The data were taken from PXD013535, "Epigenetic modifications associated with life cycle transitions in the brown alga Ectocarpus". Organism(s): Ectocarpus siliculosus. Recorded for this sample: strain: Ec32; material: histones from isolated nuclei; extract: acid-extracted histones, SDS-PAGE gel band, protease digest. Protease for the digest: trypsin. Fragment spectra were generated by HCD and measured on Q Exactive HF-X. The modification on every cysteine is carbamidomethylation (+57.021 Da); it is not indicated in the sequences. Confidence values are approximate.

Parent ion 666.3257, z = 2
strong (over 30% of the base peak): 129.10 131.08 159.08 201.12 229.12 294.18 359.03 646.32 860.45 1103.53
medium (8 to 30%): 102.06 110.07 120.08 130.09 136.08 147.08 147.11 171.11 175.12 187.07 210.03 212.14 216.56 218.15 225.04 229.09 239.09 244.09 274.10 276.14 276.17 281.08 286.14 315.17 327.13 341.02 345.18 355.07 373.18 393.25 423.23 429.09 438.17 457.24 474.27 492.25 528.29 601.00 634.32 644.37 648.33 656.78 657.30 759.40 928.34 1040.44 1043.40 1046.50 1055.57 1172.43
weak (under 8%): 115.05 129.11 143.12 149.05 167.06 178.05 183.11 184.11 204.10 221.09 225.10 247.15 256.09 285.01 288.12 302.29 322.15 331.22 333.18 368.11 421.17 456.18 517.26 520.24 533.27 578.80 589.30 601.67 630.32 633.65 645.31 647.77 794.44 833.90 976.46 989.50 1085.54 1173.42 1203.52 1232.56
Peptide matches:
1. VEGGETLGDQQAK [very strong]
Elemental formula: C54H90N16O23; Error: +0.3 ppm; Backbone bonds with an ion: 11 of 12; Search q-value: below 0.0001; Protein match: phenylalanine--tRNA ligase (Esi_0036_0043, D8LLA6); Protein positions: 152-164; Protein's organism: Ectocarpus siliculosus; Precursor neutral mass: 1330.637 Da; Order not shown by the fragments: none
Labelled peaks: y_1-H2O 129.10, a_2 201.12, y_6 646.32, y_11 1103.53, b_2 229.12, y_8 860.45, y_1 147.11, y_7 759.40, y_2 218.15, imm(E) 102.06, b_3 286.14, y_4 474.27, y_1-NH3 130.09, internal EGG 244.09, y_4-NH3 457.24, y_10 1046.50, y_5 589.30, y_12 1232.56, y_9 989.50, internal GET 288.12, y_11-H2O 1085.54